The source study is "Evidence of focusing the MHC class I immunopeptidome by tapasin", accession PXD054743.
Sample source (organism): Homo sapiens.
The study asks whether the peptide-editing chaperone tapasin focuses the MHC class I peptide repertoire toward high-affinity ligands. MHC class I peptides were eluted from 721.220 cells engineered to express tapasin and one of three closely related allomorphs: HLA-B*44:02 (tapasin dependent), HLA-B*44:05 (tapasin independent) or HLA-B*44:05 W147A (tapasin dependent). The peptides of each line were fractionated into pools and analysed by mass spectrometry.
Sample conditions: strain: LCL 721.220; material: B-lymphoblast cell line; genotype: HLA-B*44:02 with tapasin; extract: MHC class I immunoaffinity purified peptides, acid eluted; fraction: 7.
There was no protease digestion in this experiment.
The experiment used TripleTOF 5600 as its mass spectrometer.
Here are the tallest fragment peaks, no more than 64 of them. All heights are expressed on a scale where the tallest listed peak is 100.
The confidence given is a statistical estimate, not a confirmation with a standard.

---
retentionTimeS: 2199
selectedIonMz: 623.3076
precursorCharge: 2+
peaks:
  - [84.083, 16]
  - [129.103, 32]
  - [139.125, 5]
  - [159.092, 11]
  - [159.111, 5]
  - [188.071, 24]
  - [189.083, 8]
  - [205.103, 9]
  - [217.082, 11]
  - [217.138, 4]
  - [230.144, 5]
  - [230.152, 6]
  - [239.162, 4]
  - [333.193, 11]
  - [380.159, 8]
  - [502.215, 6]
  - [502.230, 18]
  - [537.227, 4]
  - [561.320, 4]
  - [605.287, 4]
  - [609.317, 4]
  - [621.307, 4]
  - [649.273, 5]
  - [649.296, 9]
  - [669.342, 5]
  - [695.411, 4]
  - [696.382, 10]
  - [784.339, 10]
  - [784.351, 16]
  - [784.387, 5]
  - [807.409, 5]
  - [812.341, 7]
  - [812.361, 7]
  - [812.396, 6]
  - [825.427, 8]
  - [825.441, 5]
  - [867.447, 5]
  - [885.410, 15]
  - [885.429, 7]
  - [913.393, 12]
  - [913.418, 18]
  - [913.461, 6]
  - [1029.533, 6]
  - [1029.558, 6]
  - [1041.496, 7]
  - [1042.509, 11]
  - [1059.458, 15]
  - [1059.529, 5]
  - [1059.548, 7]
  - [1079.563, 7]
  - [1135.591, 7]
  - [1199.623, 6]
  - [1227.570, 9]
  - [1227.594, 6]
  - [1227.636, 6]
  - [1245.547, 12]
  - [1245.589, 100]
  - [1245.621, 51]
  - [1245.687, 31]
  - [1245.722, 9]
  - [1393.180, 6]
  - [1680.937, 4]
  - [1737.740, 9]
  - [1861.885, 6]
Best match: SEERFYTKW
Reliability: very likely, 90%
Error: +14.5 ppm
Intensity explained: 30%
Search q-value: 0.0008
Protein: Glycogen debranching enzyme (AGL, P35573)
Protein's organism: Homo sapiens
Order taken from the database: S1-E2, E3-R4
Ions assigned: y2 = 333.193, y7 = 1029.533, b2 = 217.082, b4 = 502.230, b5 = 649.296, b6 = 812.361, b7 = 913.393, b8 = 1041.496, a7 = 885.410, parent = 1245.589, immonium W = 159.092